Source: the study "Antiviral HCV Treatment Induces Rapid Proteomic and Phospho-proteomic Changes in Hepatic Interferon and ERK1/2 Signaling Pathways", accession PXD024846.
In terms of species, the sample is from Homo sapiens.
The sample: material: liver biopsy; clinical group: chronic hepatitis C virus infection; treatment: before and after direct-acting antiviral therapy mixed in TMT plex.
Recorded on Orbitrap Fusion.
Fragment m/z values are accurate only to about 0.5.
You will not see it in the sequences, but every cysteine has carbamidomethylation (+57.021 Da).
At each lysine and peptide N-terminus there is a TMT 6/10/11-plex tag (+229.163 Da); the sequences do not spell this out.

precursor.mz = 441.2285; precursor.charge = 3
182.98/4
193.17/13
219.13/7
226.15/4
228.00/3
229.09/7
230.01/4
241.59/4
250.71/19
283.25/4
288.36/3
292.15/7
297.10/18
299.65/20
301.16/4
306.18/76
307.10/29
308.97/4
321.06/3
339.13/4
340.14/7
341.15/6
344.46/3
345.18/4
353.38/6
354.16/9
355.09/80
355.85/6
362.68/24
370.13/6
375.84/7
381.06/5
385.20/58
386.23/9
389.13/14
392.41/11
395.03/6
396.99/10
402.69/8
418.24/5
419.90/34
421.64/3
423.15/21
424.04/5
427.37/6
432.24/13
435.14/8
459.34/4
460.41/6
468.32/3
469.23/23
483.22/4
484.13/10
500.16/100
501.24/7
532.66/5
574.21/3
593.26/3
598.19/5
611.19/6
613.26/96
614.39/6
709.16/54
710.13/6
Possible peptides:
- SS[Phospho]PQLDPLR (confidence 70%)
- S[Phospho]SPQLDPLR (confidence 25%)
Neutral mass: 1320.664 Da
Peak assignments, taking the likeliest candidate: y3++ 193.17 | y4++ 250.71 | b4-H3PO4++ 306.18 | b4++ 355.09 | b5-H3PO4++ or y6-NH3++ 362.68 | y3+ 385.20 | y3+ isotope 386.23 | b5-H2O++ 402.69 | y7++ 419.90 | b6++ 469.23 | b3-H3PO4+ 483.22 | b2+ 484.13 | y4+ 500.16 | y4+ isotope 501.24 | y5+ 613.26 | y5+ isotope 614.39 | b4+ 709.16 | b4+ isotope 710.13